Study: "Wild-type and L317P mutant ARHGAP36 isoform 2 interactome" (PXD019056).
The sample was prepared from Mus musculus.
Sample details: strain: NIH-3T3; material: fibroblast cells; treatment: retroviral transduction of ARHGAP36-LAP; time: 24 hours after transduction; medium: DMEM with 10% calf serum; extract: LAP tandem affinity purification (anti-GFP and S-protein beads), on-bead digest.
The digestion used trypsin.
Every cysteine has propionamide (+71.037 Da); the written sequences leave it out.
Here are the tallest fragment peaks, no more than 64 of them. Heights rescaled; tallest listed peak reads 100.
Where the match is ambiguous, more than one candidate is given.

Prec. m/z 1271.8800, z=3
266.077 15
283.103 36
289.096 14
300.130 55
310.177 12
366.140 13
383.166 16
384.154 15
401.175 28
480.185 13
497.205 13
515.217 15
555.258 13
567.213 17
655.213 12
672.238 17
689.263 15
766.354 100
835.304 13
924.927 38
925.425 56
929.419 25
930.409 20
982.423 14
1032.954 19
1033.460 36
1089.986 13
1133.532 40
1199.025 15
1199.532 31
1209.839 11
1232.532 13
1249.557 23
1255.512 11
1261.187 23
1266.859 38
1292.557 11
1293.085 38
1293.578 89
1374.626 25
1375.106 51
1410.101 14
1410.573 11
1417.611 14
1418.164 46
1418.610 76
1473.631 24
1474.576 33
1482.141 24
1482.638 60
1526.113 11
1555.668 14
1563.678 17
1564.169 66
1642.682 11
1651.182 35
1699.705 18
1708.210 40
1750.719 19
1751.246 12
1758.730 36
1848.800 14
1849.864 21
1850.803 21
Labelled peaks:
283.103,b3-NH3
300.130,b3
310.177,y2
383.166,b4-H2O
384.154,b4-NH3
401.175,b4
497.205,b5-H2O
515.217,b5
555.258,y4
672.238,b6-NH3
689.263,b6
766.354,y6
835.304,b7-NH3
924.927,y15++
925.425,y15++ M+1
929.419,y7
982.423,y16++
1032.954,y17++
1033.460,y17++ M+1
1292.557,y22++
1417.611,y24++
1564.169,b27-H2O++
1708.210,b29-H2O++
1848.800,y15
1850.803,b16
Best candidate: NGQTNCYQSYSTMSITDCRETGSSKYPNCAYK (90%)
Modifications: only the fixed ones
Theoretical neutral mass: 3812.6175 Da
Precursor error: +0.2 ppm
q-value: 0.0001
Precursor neutral mass: 3812.618 Da
Residues the ladder does not order: N1-Q3, Y7-Q8, S9-Y10, S11-I15, C18-K25, P27-N28, C29-A30, Y31-K32